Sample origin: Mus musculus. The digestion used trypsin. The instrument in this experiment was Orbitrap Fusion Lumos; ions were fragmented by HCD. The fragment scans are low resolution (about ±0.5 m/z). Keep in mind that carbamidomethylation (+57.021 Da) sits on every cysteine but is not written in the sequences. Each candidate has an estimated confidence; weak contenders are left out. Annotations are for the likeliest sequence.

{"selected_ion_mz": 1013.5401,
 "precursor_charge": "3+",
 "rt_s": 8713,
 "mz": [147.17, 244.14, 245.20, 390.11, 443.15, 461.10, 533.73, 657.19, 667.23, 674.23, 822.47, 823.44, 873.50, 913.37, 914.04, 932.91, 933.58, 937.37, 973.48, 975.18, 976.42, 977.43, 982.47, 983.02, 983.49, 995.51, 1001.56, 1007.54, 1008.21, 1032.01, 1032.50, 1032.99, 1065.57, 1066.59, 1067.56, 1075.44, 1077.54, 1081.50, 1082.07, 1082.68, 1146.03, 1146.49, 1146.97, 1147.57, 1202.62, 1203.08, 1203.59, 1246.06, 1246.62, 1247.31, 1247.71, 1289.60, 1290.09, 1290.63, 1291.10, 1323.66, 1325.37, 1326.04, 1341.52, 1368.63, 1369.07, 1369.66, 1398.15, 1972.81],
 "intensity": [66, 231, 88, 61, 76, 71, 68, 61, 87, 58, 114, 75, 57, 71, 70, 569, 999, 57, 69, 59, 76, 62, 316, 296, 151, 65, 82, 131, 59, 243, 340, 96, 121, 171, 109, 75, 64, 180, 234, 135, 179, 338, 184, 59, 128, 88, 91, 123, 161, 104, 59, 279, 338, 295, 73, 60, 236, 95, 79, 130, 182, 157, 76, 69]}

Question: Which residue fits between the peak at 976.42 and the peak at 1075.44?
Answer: The step is 99.02; valine (V) has residue mass 99.07 and matches it.

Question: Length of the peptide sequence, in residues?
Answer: 29 residues.

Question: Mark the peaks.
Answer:
* 932.91 = y17(2+)
* 1032.50 = y19(2+)
* 1146.49 = y21(2+)
* 1290.09 = y24(2+)
* 982.47 = y18(2+)
* 1325.37 = y25(2+)
* 1082.07 = y20(2+)
* 1369.07 = y26(2+)
* 1246.62 = y23(2+)
* 1007.54 = parent-18(3+)
* 1202.62 = y22(2+)
* 443.15 = b5-18
* 976.42 = b10
* 1075.44 = b11
* 461.10 = b5
* 973.48 = y9
* 147.17 = a2
* 390.11 = b4
* 674.23 = y6

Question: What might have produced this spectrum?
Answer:
* SSQSASSLEVVVPGREPLELEVAVESLAR | 99%

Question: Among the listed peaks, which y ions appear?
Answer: y6, y9, y17, y18, y19, y20, y21, y22, y23, y24, y25 and y26.